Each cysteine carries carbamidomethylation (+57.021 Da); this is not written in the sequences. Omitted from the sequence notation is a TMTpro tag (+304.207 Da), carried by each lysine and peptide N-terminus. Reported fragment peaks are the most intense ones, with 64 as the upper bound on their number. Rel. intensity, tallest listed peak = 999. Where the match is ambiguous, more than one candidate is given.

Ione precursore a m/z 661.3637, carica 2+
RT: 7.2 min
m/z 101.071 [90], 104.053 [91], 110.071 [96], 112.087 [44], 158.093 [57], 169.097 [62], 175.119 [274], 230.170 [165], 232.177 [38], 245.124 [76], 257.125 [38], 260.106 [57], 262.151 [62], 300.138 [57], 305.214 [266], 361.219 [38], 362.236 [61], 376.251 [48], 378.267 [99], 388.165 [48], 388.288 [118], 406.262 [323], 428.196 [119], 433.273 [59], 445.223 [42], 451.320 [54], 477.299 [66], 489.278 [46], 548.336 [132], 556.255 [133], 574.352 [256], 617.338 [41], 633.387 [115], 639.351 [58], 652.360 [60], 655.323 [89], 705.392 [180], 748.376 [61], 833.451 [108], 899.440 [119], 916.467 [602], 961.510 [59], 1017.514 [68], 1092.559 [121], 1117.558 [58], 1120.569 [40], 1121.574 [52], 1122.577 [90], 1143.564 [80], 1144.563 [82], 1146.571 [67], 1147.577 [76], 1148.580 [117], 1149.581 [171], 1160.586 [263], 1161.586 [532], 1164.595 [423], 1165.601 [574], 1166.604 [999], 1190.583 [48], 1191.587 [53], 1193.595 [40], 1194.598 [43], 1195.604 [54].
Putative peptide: TPAMQQVSR (very high, 99%)
Mods: only the fixed ones; Chemical formula: C49[13C]7H97N15[15N]2O17S; Monoisotopic mass: 1320.7145 Da; Precursor error: -1.2 ppm; Explained intensity: 39%; Bond coverage: 7 of 8; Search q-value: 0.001; Protein: LHFPL tetraspan subfamily member 2 protein (Lhfpl2, Q8BGA2); Position in protein: 65-73; Species: Mus musculus; Measured neutral mass: 1320.713 Da
Matched peaks:
y1: 175.119
y2: 262.151
y3: 361.219
y4: 489.278
y5: 617.338
y6: 748.376
y8: 916.467
b1: 406.262
b3: 574.352
b4: 705.392
b5: 833.451
b6: 961.510
y1-NH3: 158.093
y2-NH3: 245.124
y8-NH3: 899.440
a1: 378.267
precursor-H2O++: 652.360
PAM internal: 300.138
MQQ internal: 388.165
PAMQ internal: 428.196
PAMQQ internal: 556.255
PAMQQV internal: 655.323
immonium Q: 101.071
immonium M: 104.053
immonium R-NH3: 112.087
cleaved tag: 305.214

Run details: The sample analysed here came from Mus musculus. Protease: trypsin. The fragmentation method was HCD, and the measurements were made on Orbitrap Exploris 480.